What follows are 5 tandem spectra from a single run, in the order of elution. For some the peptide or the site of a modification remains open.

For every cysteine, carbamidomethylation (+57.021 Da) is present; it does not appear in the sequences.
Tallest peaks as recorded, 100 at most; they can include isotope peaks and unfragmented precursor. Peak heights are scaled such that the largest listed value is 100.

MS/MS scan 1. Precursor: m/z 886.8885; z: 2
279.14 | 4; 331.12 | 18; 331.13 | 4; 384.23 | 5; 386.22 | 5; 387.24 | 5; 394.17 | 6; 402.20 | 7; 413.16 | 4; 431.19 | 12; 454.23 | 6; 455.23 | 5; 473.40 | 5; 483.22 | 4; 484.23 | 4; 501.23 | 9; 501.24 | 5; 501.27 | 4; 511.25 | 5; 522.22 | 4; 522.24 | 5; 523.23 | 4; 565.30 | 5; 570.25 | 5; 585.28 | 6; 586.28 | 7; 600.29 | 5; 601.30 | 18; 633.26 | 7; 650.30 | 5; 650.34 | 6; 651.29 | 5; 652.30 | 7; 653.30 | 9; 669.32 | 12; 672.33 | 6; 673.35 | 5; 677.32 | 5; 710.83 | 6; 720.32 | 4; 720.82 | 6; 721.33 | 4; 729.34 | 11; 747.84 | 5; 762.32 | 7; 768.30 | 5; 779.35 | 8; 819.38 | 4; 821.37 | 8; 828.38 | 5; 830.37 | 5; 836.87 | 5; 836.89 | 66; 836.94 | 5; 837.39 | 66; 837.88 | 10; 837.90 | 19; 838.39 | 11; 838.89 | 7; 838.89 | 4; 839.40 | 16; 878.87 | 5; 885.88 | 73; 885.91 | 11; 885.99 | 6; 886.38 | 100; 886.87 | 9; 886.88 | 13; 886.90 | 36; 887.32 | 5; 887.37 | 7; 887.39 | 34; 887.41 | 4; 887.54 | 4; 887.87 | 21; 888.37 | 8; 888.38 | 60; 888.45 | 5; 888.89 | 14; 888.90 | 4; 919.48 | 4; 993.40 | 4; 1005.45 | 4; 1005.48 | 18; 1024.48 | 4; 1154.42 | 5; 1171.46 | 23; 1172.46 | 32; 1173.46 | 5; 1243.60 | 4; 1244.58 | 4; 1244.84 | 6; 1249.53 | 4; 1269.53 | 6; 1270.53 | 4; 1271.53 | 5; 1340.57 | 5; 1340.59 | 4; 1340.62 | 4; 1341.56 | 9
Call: CLEVVS(+79.97)IY(+79.97)YTLPR
Est. probability: 40%
Other possibilities: CLEVVS(+79.97)IYY(+79.97)TLPR 20%; CLEVVS(+79.97)IYYT(+79.97)LPR 15%; CLEVVSIY(+79.97)Y(+79.97)TLPR 10%
The doubt is over which residue is modified.
Assignments, taking the likeliest candidate:
  1005.48 y7
  1172.46 y8
  1271.53 y9
  601.30 b5
  768.30 b6
  837.88 precursor-98^2+
  886.88 precursor^2+
  1173.46 y8 isotope

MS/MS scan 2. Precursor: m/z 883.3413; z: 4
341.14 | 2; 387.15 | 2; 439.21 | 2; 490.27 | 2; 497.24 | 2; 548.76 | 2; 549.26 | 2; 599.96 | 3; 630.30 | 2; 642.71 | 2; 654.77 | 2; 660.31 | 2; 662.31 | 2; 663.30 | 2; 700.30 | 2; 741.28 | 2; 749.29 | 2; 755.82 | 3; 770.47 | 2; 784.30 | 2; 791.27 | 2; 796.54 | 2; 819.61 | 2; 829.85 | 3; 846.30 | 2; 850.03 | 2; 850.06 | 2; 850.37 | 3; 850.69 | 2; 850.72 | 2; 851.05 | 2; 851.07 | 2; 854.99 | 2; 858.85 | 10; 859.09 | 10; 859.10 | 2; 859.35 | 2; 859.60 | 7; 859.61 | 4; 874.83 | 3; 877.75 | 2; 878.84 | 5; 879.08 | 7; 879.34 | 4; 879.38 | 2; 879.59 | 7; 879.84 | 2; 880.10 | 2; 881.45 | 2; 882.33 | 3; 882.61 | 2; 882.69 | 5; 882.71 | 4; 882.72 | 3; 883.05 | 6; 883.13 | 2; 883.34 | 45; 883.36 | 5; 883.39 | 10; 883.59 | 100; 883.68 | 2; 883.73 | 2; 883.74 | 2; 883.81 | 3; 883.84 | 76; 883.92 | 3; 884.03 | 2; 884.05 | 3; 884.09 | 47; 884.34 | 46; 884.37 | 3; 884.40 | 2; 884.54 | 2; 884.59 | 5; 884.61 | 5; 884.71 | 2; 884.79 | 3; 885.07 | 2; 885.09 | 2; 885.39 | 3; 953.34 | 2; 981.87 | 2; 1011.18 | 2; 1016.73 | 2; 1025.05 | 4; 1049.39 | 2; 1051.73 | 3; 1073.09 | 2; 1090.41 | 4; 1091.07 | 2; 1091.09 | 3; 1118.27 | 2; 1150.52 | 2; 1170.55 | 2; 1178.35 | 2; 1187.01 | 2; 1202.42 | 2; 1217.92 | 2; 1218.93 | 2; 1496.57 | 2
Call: EGEAAGGDHETES(+79.97)TS(+79.97)DKETDIDDRYGDLDSR
Est. probability: 30%
Other possibilities: EGEAAGGDHETES(+79.97)T(+79.97)SDKETDIDDRYGDLDSR 15%; EGEAAGGDHETEST(+79.97)S(+79.97)DKETDIDDRYGDLDSR 10%; EGEAAGGDHETES(+79.97)TSDKET(+79.97)DIDDRYGDLDSR 10%
The doubt is over which residue is modified.
Assignments, taking the likeliest candidate:
  490.27 y4
  662.31 y6
  548.76 y9^2+
  599.96 y15^3+
  1025.05 y26^3+
  387.15 b4
  953.34 b10
  1217.92 b22^2+
  1090.41 b29^3+
  858.85 precursor-98^4+
  878.84 precursor-18^4+
  879.08 precursor-17^4+
  883.34 precursor^4+
  549.26 y9^2+ isotope
  859.10 precursor-98^4+ isotope
  859.35 precursor-98^4+ 2nd isotope
  859.60 precursor-98^4+ 3rd isotope
  859.61 precursor-98^4+ 3rd isotope
  883.59 precursor^4+ isotope

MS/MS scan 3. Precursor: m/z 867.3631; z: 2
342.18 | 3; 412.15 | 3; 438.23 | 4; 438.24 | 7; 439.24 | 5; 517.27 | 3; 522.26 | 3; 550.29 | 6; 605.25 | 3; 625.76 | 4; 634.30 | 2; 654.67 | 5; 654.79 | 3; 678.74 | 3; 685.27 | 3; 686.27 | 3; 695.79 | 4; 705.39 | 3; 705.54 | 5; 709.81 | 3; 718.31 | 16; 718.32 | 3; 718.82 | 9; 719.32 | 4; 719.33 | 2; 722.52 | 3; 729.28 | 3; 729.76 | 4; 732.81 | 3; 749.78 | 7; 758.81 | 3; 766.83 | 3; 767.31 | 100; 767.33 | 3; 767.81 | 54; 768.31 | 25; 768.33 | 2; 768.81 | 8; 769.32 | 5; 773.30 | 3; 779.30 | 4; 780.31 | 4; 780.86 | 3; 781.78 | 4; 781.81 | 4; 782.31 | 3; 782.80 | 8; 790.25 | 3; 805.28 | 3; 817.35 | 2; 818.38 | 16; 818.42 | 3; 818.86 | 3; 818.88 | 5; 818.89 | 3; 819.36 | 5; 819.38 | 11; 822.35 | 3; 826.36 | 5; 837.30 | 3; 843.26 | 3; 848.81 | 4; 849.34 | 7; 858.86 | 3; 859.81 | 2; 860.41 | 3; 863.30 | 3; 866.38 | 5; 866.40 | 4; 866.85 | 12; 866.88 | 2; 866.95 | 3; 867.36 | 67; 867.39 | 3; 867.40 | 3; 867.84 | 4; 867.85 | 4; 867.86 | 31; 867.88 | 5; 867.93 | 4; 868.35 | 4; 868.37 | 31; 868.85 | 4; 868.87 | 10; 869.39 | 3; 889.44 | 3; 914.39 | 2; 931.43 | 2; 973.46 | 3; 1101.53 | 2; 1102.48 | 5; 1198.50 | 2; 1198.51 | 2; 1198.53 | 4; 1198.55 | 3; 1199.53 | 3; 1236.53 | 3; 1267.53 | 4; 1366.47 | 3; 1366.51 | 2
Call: SLPAS(+79.97)PSTSDFCQTR
Est. probability: 95%
Chemical formula: C68H109N20O29PS | Error: -0.6 ppm | Order not fixed by the main ion series: S1-L2, P3-S5, P6-S9, D10-R15
Assignments:
  826.36 y6
  1198.51 y10
  767.31 y13^2+
  1267.53 y11-98
  718.32 y13-98^2+
  758.81 y13-17^2+
  438.24 b5-98
  818.38 precursor-98^2+
  858.86 precursor-17^2+
  867.36 precursor^2+
  767.81 y13^2+ isotope
  768.31 y13^2+ 2nd isotope
  768.81 y13^2+ 3rd isotope
  818.88 precursor-98^2+ isotope

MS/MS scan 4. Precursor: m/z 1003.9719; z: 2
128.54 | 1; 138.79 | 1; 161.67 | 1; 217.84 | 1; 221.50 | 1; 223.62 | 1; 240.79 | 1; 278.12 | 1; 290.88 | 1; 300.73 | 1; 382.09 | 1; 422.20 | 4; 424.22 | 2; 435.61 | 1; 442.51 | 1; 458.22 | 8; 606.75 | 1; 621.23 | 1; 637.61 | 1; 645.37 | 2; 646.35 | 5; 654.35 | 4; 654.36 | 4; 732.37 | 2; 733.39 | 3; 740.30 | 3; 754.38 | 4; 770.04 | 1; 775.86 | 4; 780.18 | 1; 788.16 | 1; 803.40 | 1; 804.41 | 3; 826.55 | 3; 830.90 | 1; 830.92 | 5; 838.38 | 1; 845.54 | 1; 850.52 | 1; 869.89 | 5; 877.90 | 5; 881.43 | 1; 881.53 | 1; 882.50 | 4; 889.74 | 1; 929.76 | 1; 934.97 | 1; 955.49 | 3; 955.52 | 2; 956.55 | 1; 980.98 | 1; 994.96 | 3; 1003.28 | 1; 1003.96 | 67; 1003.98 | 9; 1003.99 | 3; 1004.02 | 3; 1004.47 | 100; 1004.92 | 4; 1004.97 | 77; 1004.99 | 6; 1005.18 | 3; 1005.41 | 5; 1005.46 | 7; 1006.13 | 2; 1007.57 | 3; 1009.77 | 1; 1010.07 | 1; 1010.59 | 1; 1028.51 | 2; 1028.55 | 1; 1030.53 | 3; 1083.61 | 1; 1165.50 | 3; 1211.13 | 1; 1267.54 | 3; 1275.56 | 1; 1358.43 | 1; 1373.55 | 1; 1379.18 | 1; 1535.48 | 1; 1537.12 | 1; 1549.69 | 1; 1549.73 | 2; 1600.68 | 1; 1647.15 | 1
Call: TPASTPVS(+79.97)GTPQASPMIER
Est. probability: 50%
Other possibilities: TPASTPVSGT(+79.97)PQASPMIER 25%; T(+79.97)PASTPVSGTPQASPMIER 15%
The doubt is over which residue is modified.
Assignments, taking the likeliest candidate:
  732.37 y6
  803.40 y7
  1028.51 y9
  1549.69 y14
  458.22 b5
  654.35 b7
  1275.56 b13
  881.43 b10-98
  994.96 precursor-18^2+
  1003.96 precursor^2+

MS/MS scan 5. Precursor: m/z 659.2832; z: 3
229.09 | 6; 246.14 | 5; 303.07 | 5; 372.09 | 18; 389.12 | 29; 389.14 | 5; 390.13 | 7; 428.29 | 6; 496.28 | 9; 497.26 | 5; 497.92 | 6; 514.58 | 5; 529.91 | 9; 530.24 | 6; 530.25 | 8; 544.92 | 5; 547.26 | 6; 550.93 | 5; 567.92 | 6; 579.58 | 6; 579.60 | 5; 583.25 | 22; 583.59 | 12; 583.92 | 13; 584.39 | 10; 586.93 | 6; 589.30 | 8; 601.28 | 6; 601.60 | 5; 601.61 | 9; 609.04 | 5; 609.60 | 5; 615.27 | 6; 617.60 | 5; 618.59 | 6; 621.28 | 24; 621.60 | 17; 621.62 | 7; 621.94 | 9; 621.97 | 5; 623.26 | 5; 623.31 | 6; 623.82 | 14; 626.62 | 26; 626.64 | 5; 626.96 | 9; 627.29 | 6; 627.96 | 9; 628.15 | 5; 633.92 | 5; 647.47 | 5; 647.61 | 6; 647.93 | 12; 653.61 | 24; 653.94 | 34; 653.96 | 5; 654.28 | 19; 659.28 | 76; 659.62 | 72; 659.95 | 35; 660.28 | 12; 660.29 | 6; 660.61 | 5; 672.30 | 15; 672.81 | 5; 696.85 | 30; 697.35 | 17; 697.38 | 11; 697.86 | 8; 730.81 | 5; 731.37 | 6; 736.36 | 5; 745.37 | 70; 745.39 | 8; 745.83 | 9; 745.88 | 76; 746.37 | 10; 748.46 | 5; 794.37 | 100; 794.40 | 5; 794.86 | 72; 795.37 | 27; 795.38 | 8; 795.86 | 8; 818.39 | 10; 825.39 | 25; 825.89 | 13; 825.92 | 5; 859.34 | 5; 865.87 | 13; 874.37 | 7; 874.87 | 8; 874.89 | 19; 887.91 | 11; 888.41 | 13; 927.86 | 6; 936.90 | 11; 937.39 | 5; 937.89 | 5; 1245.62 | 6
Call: NNCPFS(+79.97)ADENYRPLAK
Est. probability: 90%
Chemical formula: C81H123N24O30PS | Error: -0.9 ppm | Order not fixed by the main ion series: S6-Y11, P13-K16
Assignments:
  428.29 y4
  584.39 y5
  672.30 y11^2+
  745.83 y12^2+
  794.37 y13^2+
  529.91 y13^3+
  874.37 y14^2+
  583.25 y14^3+
  229.09 b2
  389.12 b3
  1245.62 y11-98
  623.31 y11-98^2+
  696.85 y12-98^2+
  745.37 y13-98^2+
  825.39 y14-98^2+
  865.87 y14-17^2+
  372.09 b3-17
  626.62 precursor-98^3+
  653.61 precursor-17^3+
  659.28 precursor^3+
  390.13 b3 isotope
  530.24 y13^3+ isotope
  583.59 y14^3+ isotope
  583.92 y14^3+ 2nd isotope
  626.96 precursor-98^3+ isotope
  627.29 precursor-98^3+ 2nd isotope
  653.94 precursor-17^3+ isotope
  654.28 precursor-17^3+ 2nd isotope
  659.62 precursor^3+ isotope
  659.95 precursor^3+ 2nd isotope
  660.28 precursor^3+ 3rd isotope
  660.29 precursor^3+ 3rd isotope
  697.35 y12-98^2+ isotope
  745.88 y13-98^2+ isotope
  746.37 y13-98^2+ 2nd isotope
  794.86 y13^2+ isotope
  795.37 y13^2+ 2nd isotope
  795.86 y13^2+ 3rd isotope
  825.89 y14-98^2+ isotope
  874.87 y14^2+ isotope

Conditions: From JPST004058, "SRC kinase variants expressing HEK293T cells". Organism(s): Homo sapiens. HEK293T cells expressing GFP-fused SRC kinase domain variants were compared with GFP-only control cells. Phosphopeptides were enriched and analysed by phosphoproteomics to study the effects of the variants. Conditions of this sample: strain: HEK293T; material: cell lysate; extract: TiO2 phosphopeptide enrichment; genotype: GFP only (control). Digestion of the proteins employed trypsin.